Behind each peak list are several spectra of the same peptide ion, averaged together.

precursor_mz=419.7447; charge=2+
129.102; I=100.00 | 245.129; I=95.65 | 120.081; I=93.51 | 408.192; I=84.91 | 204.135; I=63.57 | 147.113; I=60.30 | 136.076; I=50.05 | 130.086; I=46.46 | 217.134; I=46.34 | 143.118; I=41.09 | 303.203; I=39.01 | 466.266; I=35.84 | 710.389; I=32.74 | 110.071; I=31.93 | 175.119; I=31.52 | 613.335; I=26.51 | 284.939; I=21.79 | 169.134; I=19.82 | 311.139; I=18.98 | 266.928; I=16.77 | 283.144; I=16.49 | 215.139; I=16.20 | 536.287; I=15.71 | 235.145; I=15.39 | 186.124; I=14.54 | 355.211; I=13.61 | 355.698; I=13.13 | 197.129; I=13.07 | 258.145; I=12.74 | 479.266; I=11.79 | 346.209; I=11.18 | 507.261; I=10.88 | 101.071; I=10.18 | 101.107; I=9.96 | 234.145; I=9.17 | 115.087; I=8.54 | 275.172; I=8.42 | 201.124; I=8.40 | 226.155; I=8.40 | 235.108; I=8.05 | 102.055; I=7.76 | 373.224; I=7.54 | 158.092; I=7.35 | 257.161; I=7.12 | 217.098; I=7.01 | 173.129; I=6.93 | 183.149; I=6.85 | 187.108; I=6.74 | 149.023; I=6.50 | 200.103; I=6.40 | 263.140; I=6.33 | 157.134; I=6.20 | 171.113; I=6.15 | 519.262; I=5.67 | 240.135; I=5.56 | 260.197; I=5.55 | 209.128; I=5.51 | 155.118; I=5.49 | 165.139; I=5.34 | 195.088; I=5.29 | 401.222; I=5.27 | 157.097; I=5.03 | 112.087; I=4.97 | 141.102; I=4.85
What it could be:
* KPFYVGK (0.99)
PTMs: none
Molecular formula: C42H63N9O9
Intensity explained: 56%
Cleavages seen: 6 of 6
Protein: Ribonucleotide monophosphatase NagD (nagD, P0AF24)
Protein positions: 170-176
Protein's organism: Escherichia coli
Residues whose order the peaks leave open: none
Assigned peaks:
101.107  a(1)
120.081  Imm-F
129.102  y(1)-H2O
130.086  y(1)-NH3
136.076  Imm-Y
147.113  y(1)
186.124  y(2)-H2O
187.108  y(2)-NH3
204.135  y(2)
209.128  b(2)-NH3
226.155  b(2)
303.203  y(3)
355.211  b(3)-H2O
355.698  y(6)²⁺
373.224  b(3)
408.192  int PFY
466.266  y(4)
507.261  int PFYV
519.262  b(4)-NH3
536.287  b(4)
613.335  y(5)
710.389  y(6)

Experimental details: Sampled organism(s): Escherichia coli. The fragments were produced by HCD.